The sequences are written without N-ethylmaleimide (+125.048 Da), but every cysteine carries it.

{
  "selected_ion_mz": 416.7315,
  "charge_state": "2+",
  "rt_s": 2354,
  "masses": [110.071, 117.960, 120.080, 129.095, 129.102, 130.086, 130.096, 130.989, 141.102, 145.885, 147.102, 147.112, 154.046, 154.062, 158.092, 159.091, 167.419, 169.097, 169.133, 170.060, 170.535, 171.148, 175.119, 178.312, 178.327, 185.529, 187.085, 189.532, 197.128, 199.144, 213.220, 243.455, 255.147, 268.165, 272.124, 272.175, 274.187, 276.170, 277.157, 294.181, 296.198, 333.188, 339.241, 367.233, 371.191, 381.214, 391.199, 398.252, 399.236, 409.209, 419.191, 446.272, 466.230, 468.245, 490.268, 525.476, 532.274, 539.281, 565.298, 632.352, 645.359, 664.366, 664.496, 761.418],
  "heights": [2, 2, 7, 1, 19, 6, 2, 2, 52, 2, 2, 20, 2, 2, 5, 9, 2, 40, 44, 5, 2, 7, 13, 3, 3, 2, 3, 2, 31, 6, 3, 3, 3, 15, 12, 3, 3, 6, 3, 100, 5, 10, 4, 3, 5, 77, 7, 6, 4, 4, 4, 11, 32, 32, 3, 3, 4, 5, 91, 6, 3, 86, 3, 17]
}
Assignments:
  147.112 y1
  294.181 y2
  409.209 y3
  466.230 y4
  565.298 y5
  664.366 y6
  761.418 y7
  381.214 y7++
  169.097 b2
  268.165 b3
  367.233 b4
  539.281 b6
  129.102 y1-H2O
  130.086 y1-NH3
  276.170 y2-H2O
  277.157 y2-NH3
  391.199 y3-H2O
  141.102 a2
  339.241 a4
  169.133 PV-CO internal
  171.148 VV-CO internal
  197.128 PV internal
  199.144 VV internal
  272.124 VGD internal
  296.198 PVV internal
  371.191 VVGD internal
  419.191 VGDF internal
  468.245 PVVGD internal
  120.080 imm. F
Call: APVVGDFK (0.99)
Molecular formula: C39H61N9O11
Theoretical neutral mass: 831.4491 Da
Precursor mass error: -0.7 ppm
Bond coverage: 7 of 7
Measured neutral mass: 831.448 Da

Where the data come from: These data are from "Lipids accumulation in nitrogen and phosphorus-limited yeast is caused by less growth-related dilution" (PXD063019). Species listed for the study: Yarrowia lipolytica and Rhodotorula toruloides. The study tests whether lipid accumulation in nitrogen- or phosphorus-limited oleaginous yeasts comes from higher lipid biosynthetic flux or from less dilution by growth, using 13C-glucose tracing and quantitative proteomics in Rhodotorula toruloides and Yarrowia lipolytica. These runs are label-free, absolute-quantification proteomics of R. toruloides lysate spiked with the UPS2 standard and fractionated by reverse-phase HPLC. Recorded for this sample: strain: IFO0880; material: cells; method: label-free data-dependent acquisition, Orbitrap Fusion Lumos. For digestion, trypsin was used. Tandem mass spectra were obtained by HCD.